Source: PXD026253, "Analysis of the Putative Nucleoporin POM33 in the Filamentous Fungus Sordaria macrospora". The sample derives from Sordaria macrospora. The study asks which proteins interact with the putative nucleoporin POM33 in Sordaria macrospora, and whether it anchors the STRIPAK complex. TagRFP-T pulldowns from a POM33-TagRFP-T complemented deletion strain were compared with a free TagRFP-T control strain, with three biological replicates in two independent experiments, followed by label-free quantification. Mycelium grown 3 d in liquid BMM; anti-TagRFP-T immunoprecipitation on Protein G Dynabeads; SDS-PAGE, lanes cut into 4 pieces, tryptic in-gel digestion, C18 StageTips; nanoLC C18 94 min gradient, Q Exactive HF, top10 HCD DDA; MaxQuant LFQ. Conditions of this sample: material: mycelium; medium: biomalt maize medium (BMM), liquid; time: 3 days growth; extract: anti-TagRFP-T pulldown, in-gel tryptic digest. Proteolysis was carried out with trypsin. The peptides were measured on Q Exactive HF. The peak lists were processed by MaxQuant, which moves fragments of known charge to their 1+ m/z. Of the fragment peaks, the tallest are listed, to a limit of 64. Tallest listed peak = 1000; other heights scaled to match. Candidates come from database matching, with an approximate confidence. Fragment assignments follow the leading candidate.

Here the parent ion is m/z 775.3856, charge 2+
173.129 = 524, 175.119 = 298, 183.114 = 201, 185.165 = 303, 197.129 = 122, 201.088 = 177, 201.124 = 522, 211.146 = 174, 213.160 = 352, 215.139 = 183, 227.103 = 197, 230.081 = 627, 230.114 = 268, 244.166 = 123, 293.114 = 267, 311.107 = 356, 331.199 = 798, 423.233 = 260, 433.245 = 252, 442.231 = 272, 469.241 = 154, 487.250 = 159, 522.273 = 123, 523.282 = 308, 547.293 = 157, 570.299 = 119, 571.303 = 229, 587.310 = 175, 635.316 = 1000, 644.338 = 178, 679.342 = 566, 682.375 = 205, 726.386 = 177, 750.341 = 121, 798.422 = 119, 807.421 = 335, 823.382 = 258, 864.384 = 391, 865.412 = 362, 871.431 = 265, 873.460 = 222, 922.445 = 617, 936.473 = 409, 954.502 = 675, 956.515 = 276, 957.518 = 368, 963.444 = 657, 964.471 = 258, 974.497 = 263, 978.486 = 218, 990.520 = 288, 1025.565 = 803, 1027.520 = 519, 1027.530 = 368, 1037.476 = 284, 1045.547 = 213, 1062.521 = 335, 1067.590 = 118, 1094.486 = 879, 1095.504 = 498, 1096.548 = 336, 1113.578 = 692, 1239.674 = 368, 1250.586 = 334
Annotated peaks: 954.502 -> y9, 1239.674 -> y12, 311.107 -> b2, 433.245 -> y4, 570.299 -> y5, 798.422 -> y7, 1067.590 -> y10
Hits:
1) YM[Oxidation]ATLGVEVHPLGF (80%)